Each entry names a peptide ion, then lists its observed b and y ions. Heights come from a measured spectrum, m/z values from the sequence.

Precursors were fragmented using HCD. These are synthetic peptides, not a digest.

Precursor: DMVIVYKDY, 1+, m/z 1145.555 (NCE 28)
247.075,20 b2
346.143,96 b3
425.203,36 y3
459.227,100 b4
558.296,52 b5
588.266,46 y4
687.335,23 y5
721.359,12 b6
800.419,9 y6
899.487,3 y7
964.481,34 b8
1030.528,2 y8

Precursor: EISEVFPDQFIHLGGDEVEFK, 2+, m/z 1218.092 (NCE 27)
147.113,8 y1
243.134,9 b2
294.181,43 y2
330.166,6 b3
423.224,14 y3
459.209,46 b4
522.292,10 y4
558.277,58 b5
651.335,22 y5
705.345,27 b6
759.883,10 y13++
817.396,5 y14++
823.383,5 y7
865.923,66 y15++
880.405,52 y8
917.425,8 b8
939.457,67 y16++
988.991,19 y17++
993.489,29 y9
1053.513,10 y18++
1097.029,36 y19++
1130.548,57 y10
1145.039,4 b20++
1192.552,6 b10
1243.632,21 y11
1305.636,10 b11
1390.700,13 y12
1442.695,10 b12
1518.759,14 y13
1555.779,13 b13
1633.786,6 y14
1730.838,100 y15
1784.849,8 b16
1877.907,33 y16
1913.892,5 b17

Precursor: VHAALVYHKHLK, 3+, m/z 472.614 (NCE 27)
147.113,8 y1
237.135,47 b2
260.197,6 y2
308.172,8 b3
331.708,6 y5++
379.209,2 b4
397.256,8 y3
413.240,6 y6++
446.245,2 b8++
462.774,5 y7++
492.293,10 b5
510.293,3 b9++
519.316,5 y8++
525.351,10 y4
554.835,14 y9++
578.822,2 b10++
590.353,100 y10++
591.361,17 b6
635.364,5 b11++
658.883,13 y11++
662.410,10 y5
754.425,3 b7
825.473,13 y6
924.541,3 y7
1019.578,1 b9
1037.625,1 y8